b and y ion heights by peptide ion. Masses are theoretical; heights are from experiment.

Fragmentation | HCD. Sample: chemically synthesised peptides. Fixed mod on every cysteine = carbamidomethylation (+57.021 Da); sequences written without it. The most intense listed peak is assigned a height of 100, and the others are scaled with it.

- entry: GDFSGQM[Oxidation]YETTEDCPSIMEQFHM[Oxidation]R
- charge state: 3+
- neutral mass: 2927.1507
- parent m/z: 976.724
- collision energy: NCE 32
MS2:
(175.119,43) = y1,
(320.124,29) = b3,
(322.154,24) = y2,
(407.156,19) = b4,
(459.213,49) = y3,
(464.178,19) = b5,
(497.715,17) = y7++,
(554.257,13) = y8++,
(592.236,18) = b6,
(606.282,46) = y4,
(646.300,64) = y10++,
(726.315,34) = y11++,
(734.340,41) = y5,
(739.272,26) = b7,
(863.383,51) = y6,
(898.874,25) = y14++,
(949.398,51) = y15++,
(994.423,100) = y7,
(1013.919,21) = y16++,
(1095.450,47) = y17++,
(1107.507,16) = y8,
(1168.968,16) = y18++,
(1194.539,19) = y9,
(1291.592,87) = y10,
(1451.623,20) = y11,
(1695.692,10) = y13

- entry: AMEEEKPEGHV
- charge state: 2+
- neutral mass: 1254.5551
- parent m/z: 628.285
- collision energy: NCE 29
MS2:
(203.085,56) = b2,
(255.145,13) = y2,
(312.167,19) = y3,
(332.127,21) = b3,
(441.209,3) = y4,
(461.170,14) = b4,
(462.725,7) = y8++,
(527.246,61) = y9++,
(538.262,100) = y5,
(569.745,41) = b10++,
(590.213,11) = b5,
(592.766,54) = y10++,
(666.357,39) = y6,
(795.400,35) = y7,
(924.442,47) = y8,
(944.403,9) = b8,
(1001.424,15) = b9,
(1053.485,65) = y9

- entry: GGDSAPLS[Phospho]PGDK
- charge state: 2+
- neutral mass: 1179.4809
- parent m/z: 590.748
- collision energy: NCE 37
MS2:
(115.050,24) = b2,
(147.113,41) = y1,
(230.077,29) = b3,
(262.140,16) = y2,
(317.109,15) = b4,
(319.161,8) = y3,
(388.146,12) = b5,
(397.178,28) = y7++,
(416.214,100) = y4,
(432.697,4) = y8++,
(583.212,10) = y5,
(793.349,45) = y7,
(864.386,7) = y8